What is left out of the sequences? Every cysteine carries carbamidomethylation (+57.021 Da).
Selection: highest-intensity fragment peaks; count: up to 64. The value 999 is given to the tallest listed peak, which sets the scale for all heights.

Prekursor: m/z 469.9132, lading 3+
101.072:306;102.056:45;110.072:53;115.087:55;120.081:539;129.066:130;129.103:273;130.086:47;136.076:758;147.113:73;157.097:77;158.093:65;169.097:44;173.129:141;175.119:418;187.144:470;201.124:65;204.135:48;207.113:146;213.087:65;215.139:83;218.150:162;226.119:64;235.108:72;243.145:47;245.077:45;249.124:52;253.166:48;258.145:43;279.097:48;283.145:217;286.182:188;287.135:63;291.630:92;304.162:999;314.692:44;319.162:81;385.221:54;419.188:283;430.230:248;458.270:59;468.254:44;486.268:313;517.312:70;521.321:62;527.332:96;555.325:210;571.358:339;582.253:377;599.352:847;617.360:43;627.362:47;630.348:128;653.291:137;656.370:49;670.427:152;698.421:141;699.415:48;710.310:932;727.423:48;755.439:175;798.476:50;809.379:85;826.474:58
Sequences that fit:
  LRDTLVGAYDER (99%)
Modified residues: none; Calculated mass: 1406.7154 Da; Mass error: +1.7 ppm; Protein: Transcriptional regulator MraZ (mraZ, Q1D0S0); Order taken from the database: L1-D3
Peaks accounted for: 101.072 internal GA-CO | 102.056 immonium E | 129.066 internal GA | 129.103 internal VG-CO | 136.076 immonium Y | 157.097 internal VG | 158.093 y1-NH3+ | 175.119 y1+ | 187.144 internal TL-CO | 207.113 internal AY-CO | 215.139 internal TL | 235.108 internal AY | 245.077 internal DE | 253.166 b2-NH3+ | 279.097 internal YD | 287.135 y2-NH3+ | 291.630 y4++ | 304.162 y2+ | 385.221 b3+ | 419.188 y3+ | 458.270 a4+ | 468.254 b4-H2O+ | 486.268 b4+ | 571.358 a5+ | 582.253 y4+ | 599.352 b5+ | 653.291 y5+ | 670.427 a6+ | 698.421 b6+ | 710.310 y6+ | 755.439 b7+ | 809.379 y7+ | 826.474 b8+

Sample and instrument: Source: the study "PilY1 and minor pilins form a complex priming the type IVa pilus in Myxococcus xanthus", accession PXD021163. The sample was taken from Myxococcus xanthus DK 1622. Recorded for this sample: strain: DK1622 derivative. Proteolysis: trypsin. Recorded on Q Exactive.